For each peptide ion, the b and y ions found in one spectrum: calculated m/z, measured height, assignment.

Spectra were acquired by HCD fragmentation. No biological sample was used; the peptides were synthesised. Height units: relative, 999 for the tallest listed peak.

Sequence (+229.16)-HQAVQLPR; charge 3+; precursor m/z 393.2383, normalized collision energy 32
136.589	20	y2++
175.119	170	y1
184.118	100	b1++
193.132	40	y3++
248.147	999	b2++
272.172	260	y2
283.666	470	b3++
306.695	10	y5++
333.200	50	b4++
367.229	649	b1
385.256	220	y3
397.230	90	b5++
495.288	310	b2
513.314	629	y4
566.325	290	b3
612.383	320	y5
665.393	70	b4
683.420	150	y6
793.452	20	b5
811.478	20	y7

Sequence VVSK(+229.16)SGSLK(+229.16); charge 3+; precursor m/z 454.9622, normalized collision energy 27
199.144	150	b2
286.176	20	b3
376.276	160	y1
489.360	100	y2
539.355	120	y6++
576.392	80	y3
582.871	999	y7++
632.405	60	y8++
633.413	120	y4
720.445	110	y5

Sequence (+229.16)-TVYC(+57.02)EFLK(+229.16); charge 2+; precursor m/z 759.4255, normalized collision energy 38
331.218	999	b1
376.276	969	y1
430.286	779	b2
489.360	410	y2
593.350	360	b3
636.428	400	y3
753.380	190	b4
765.471	200	y4
882.423	420	b5
925.501	270	y5
1029.491	310	b6
1088.565	300	y6
1142.575	150	b7
1187.633	140	y7

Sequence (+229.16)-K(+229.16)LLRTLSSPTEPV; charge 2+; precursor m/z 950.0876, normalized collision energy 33
118.086	30	y1
215.139	370	y2
344.182	10	y3
542.282	60	y5
587.428	50	b1
592.418	20	b6++
635.934	60	b7++
679.450	100	b8++
700.512	20	b2
778.500	130	b10++
813.596	20	b3
843.022	999	b11++
891.548	110	b12++
1183.829	20	b6
1199.663	20	y11
1270.861	10	b7
1312.747	30	y12
1357.893	50	b8
1555.994	10	b10
1685.036	70	b11

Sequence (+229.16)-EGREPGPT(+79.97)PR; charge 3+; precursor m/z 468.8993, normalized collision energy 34
175.119	190	y1
272.172	999	y2
286.671	80	b3++
351.193	110	b4++
352.660	20	y6++
359.213	40	b1
416.234	30	b2
428.230	110	b6++
476.756	50	b7++
704.313	20	y6

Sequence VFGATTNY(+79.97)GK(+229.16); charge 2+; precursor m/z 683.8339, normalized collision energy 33
247.144	240	b2
304.166	729	b3
375.203	130	b4
376.276	350	y1
433.297	999	y2
446.212	390	y5++
496.736	150	y6++
634.300	110	y9++
676.327	849	y3
790.370	649	y4
891.417	539	y5
992.465	350	y6
1120.524	120	y8

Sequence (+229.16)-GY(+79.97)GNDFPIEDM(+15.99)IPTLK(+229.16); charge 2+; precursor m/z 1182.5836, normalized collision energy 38
287.192	60	b1
376.276	370	y1
489.360	170	y2
530.221	80	b2
587.243	30	b3
590.407	50	y3
687.460	999	y4
701.286	100	b4
800.544	70	y5
816.313	719	b5
947.580	20	y6
963.381	350	b6
1060.434	30	b7
1062.607	10	y7
1173.518	80	b8
1191.649	10	y8
1302.561	50	b9
1401.786	20	y10
1417.587	130	b10
1564.623	10	b11
1677.707	10	b12